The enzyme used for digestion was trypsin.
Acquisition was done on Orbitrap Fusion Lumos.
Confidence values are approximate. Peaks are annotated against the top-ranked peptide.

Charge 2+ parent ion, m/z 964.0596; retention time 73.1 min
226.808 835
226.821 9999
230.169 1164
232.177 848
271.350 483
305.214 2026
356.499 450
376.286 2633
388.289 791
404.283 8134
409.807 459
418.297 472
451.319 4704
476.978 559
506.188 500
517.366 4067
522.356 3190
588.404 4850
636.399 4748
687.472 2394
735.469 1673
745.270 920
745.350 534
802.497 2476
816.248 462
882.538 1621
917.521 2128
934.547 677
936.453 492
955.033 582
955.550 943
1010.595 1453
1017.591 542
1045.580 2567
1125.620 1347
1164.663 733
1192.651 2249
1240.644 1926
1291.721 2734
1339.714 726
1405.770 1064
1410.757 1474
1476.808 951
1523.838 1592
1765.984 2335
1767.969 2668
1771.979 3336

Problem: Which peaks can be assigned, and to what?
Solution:
m/z 451.319: y1
m/z 522.356: y2
m/z 636.399: y3
m/z 735.469: y4
m/z 882.538: y5
m/z 1010.595: y6
m/z 1125.620: y7
m/z 1240.644: y8
m/z 1339.714: y9
m/z 1410.757: y10
m/z 1523.838: y11
m/z 404.283: b1
m/z 517.366: b2
m/z 588.404: b3
m/z 687.472: b4
m/z 802.497: b5
m/z 917.521: b6
m/z 1045.580: b7
m/z 1192.651: b8
m/z 1291.721: b9
m/z 1405.770: b10
m/z 1476.808: b11
m/z 376.286: a1
m/z 1017.591: a7
m/z 1164.663: a8
m/z 955.550: p-17^2+
m/z 506.188: internal-DDQF
m/z 305.214: tag ion

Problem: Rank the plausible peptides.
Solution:
* (tmtpro)-VIAVDDQFVNAK(tmtpro) (99%)

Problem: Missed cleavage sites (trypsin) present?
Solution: Missed cleavages: none.

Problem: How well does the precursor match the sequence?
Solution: Calculated m/z 964.0609 implies an error of -1.3 ppm.